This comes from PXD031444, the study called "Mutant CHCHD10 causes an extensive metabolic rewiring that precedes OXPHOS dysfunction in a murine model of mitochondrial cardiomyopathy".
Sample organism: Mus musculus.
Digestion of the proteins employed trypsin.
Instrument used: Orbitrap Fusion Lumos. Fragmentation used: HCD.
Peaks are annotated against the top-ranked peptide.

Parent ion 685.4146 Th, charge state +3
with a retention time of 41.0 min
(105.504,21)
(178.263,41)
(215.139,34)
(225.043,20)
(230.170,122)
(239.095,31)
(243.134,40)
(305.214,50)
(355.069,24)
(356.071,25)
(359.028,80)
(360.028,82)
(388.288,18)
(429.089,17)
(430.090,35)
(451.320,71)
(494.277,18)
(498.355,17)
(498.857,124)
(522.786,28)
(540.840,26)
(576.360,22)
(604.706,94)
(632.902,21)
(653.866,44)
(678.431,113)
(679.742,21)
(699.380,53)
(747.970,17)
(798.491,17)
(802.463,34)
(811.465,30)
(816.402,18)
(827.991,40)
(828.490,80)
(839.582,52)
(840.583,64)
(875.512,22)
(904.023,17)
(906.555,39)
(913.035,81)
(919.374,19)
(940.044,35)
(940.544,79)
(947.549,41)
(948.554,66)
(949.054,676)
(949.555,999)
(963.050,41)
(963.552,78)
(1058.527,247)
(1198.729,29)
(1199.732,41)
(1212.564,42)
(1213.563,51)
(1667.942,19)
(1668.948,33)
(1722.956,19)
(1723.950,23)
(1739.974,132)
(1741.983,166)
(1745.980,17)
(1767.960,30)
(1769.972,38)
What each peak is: [(215.139, "a2"), (243.134, "b2"), (305.214, "whole tag"), (451.320, "y1"), (498.857, "y3++"), (604.706, "y10+++"), (678.431, "y6++"), (679.742, "p-NH3+++"), (699.380, "b6"), (747.970, "y7-NH3++"), (798.491, "y8-NH3++"), (802.463, "b11++"), (906.555, "y10++"), (1058.527, "b9")]
Leading candidate: LEAQTRPFDLK[+304.2071]K[+304.2071] (weak)
Measured neutral mass: 2053.222 Da